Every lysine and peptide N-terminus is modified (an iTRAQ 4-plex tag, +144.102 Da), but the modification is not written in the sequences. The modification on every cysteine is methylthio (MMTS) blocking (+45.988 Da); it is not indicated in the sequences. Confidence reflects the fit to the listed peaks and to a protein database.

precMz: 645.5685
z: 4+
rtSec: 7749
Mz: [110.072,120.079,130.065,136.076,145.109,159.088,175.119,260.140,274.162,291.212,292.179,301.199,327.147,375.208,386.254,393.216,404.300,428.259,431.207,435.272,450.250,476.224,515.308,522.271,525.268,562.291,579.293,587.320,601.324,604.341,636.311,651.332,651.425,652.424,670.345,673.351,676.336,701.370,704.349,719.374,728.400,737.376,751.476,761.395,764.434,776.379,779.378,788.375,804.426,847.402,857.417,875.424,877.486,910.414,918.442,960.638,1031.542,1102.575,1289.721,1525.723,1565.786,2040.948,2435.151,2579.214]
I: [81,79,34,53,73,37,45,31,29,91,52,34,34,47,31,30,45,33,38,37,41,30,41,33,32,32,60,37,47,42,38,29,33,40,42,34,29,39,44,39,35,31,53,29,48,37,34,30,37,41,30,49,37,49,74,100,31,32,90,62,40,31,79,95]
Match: FTEGGFRDWGYALAEREFAGR
Certainty: 0.90
Modifications: only the fixed ones
Monoisotopic mass: 2578.2475 Da
Intensity explained: 23%
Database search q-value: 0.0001
Precursor neutral mass: 2578.245 Da
Order not fixed by the main ion series: T2-E3, F6-W9, G10-E17, F18-G20
Peak labels: imm F = 120.079; imm Y = 136.076; cleaved tag = 145.109; y1 = 175.119; b1 = 292.179; y4 = 450.250; b3 = 522.271; b4 = 579.293; b5 = 636.311; y12++ = 670.345; y8-NH3 = 918.442; y9-NH3 = 1031.542; y10-NH3 = 1102.575

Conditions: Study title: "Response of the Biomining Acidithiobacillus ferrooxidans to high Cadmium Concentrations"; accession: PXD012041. The origin of the sample is Acidithiobacillus ferrooxidans ATCC 53993. Experimental condition: strain: ATCC 53993; material: cells; itraq mix: control (114), adapted to 100 mM CdSO4 (115), 60 min shock in 75 mM CdSO4 (116). The enzyme used for digestion was trypsin. The spectra were recorded on TripleTOF 5600.